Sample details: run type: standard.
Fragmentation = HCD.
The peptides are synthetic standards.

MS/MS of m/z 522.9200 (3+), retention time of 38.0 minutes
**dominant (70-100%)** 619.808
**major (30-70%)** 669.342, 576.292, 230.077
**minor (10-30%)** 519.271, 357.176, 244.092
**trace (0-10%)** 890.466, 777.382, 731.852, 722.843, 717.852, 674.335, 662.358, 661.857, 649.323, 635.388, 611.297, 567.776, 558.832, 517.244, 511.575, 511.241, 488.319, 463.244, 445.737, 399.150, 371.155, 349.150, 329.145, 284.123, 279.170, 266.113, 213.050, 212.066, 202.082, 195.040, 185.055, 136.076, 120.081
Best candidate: DNVSNFIQWC(cam)RK [confident]
PTMs: carbamidomethylation on C10; Molecular formula: C68H103N21O20S; Theoretical neutral mass: 1565.7409 Da; Stretches of unproven order: D1-N2, C10-K12
Annotated peaks: 120.081: F immonium, 202.082: a2, 212.066: b2-H2O, 213.050: b2-NH3, 230.077: b2, 329.145: b3, 349.150: internal-SNF, 399.150: b4-NH3, 445.737: y6^2, 463.244: y3, 517.244: precursor-NH3^3, 519.271: y7^2, 567.776: y8-NH3^2, 576.292: y8^2, 611.297: y9-NH3^2, 619.808: y9^2, 649.323: y4, 669.342: y10^2, 717.852: y11-NH3^2, 777.382: y5, 890.466: y6